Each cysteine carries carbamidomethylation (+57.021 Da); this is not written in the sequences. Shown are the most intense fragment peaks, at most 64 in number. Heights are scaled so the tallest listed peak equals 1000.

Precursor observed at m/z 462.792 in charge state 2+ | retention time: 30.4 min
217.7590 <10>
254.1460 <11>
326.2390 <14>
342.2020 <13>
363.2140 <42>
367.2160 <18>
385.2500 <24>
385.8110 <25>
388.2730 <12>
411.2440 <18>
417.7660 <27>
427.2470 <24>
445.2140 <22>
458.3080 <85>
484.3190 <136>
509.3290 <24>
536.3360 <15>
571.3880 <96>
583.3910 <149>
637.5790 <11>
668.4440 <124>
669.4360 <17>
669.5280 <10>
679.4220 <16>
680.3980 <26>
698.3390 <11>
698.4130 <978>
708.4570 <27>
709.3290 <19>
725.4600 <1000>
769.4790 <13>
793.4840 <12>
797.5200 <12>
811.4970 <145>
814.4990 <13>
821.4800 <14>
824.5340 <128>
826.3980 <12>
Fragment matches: [(385.25, "y3"), (484.32, "y4"), (583.39, "y5"), (698.41, "y6"), (811.50, "y7"), (342.20, "b3"), (680.40, "y6-H2O"), (793.48, "y7-H2O")]
Best hit: LIDVVLPR (confidence 98%)
PTMs: none
Backbone bonds with an ion: 5 of 7
Organism: Periconia digitata
Observed mass: 923.569 Da
Residues the ladder does not order: L6-R8
Looks chimeric with: VVGPLALVR (2+), giving y4 458.31, y5 571.39, y6 668.44, y7 725.46

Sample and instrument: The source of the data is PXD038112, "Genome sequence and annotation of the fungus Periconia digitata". The sample originates from Periconia digitata. Experimental condition: strain: Y3 (CNCM I-4278); material: mycelium. Protein cleavage by trypsin. Acquisition was done on timsTOF Pro.